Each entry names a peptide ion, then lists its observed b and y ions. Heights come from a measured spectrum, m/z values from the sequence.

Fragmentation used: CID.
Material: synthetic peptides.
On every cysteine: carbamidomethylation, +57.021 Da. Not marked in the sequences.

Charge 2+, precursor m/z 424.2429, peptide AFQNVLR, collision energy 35
175.119	15	y1
219.113	34	b2
251.161	1	y4 2+
288.203	24	y2
315.190	40	y5 2+
347.171	13	b3
387.271	7	y3
388.724	13	y6 2+
461.214	3	b4
501.314	44	y4
560.283	12	b5
629.373	100	y5
673.367	10	b6
776.441	1	y6

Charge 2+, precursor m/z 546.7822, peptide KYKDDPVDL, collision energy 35
247.129	24	y2
268.147	1	b4 2+
292.166	4	b2
325.661	1	b5 2+
346.197	1	y3
374.187	1	b6 2+
401.203	7	y7 2+
420.261	3	b3
423.721	33	b7 2+
443.250	42	y4
481.235	100	b8 2+
482.735	2	y8 2+
535.287	10	b4
558.277	7	y5
650.314	56	b5
673.304	1	y6
747.367	3	b6
801.399	7	y7
846.436	42	b7
961.463	4	b8
964.462	23	y8

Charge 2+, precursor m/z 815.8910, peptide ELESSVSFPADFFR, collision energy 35
243.134	1	b2
322.187	3	y2
372.177	2	b3
450.224	1	y7 2+
459.209	2	b4
469.256	4	y3
543.274	1	y9 2+
546.241	2	b5
584.283	4	y4
630.306	1	y11 2+
645.309	11	b6
655.320	2	y5
694.828	4	y12 2+
732.341	8	b7
751.370	2	y13 2+
752.373	100	y6
879.409	8	b8
899.441	39	y7
976.462	1	b9
986.473	75	y8
1047.499	1	b10
1085.542	15	y9
1162.526	2	b11
1172.573	7	y10
1259.605	9	y11
1309.595	1	b12
1388.648	2	y12
1456.663	1	b13
1501.732	1	y13

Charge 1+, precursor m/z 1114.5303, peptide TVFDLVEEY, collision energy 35
311.124	1	y2
348.192	1	b3
440.166	1	y3
463.219	4	b4
539.235	2	y4
576.303	15	b5
652.319	3	y5
675.371	41	b6
767.346	3	y6
804.414	43	b7
914.414	15	y7
933.456	100	b8
1013.483	1	y8